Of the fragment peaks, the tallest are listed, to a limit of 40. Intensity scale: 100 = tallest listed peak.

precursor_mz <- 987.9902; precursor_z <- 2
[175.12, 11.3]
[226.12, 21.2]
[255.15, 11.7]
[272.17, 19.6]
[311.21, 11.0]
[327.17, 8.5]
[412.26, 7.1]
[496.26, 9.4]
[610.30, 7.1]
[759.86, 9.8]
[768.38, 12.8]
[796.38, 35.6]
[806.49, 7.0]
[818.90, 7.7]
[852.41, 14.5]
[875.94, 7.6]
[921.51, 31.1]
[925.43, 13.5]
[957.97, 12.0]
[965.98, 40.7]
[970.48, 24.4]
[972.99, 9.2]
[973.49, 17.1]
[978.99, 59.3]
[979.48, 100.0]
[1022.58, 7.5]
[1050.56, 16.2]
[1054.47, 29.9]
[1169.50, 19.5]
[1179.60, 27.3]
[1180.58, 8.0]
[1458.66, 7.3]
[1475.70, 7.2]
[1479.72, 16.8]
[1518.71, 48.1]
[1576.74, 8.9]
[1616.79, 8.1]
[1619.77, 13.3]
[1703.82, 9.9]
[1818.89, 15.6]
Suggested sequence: GPALTPIRDEEWGGHSPR
Confidence: 99%
Mods: none | Elemental formula: C86H131N27O27 | Theoretical neutral mass: 1973.9708 Da | Bonds covered: 12 of 17 | Taxon: Homo sapiens | Neutral mass: 1973.966 Da | Order not fixed by the main ion series: G1-A3, P6-R8
Peaks accounted for:
  175.12 y1
  226.12 b3
  255.15 y2-NH3
  272.17 y2
  496.26 y4
  610.30 y6
  759.86 y13-NH3 2+
  768.38 y13 2+
  796.38 y7
  806.49 b8
  818.90 y14 2+
  852.41 b16 2+
  921.51 b9
  925.43 y8
  978.99 prec-H2O 2+
  979.48 prec-NH3 2+
  1050.56 b10
  1054.47 y9
  1169.50 y10
  1179.60 b11
  1479.72 b14
  1518.71 y13-NH3
  1616.79 b15
  1619.77 y14-NH3
  1703.82 b16

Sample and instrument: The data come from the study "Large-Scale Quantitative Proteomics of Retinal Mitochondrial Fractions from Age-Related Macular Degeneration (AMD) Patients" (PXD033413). Sample origin: Homo sapiens. The digestion used trypsin. The data come from Orbitrap Fusion Lumos.